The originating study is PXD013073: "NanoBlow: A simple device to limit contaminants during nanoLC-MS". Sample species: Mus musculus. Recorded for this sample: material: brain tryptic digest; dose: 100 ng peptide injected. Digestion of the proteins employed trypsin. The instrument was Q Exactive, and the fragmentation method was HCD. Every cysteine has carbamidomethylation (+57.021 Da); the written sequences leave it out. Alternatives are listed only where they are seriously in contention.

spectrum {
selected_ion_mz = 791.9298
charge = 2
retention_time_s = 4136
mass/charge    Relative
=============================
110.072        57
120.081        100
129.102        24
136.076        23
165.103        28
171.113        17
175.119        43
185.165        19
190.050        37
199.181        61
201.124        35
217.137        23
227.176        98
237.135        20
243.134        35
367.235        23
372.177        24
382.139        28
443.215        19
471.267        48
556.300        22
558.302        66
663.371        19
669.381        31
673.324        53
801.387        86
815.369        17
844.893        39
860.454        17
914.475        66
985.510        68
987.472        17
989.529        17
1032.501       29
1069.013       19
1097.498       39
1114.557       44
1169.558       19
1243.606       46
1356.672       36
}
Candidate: LLLEEALQDSPQAR (prob. 0.99)
Molecular formula: C68H115N19O24
Monoisotopic mass: 1581.8362 Da
Mass error: +5.6 ppm
Share of listed intensity explained: 55%
Species: Mus musculus
Precursor neutral mass: 1581.845 Da
Residues whose order the peaks leave open: P11-A13
What each peak is:
mz,ion
227.176,b_2
801.387,y_7
985.510,y_9
914.475,y_8
558.302,y_5
199.181,a_2
673.324,y_6
471.267,y_4
1243.606,y_11
1114.557,y_10
175.119,y_1
1356.672,y_12
243.134,internal LE
669.381,b_6
372.177,internal LEE
443.215,internal LEEA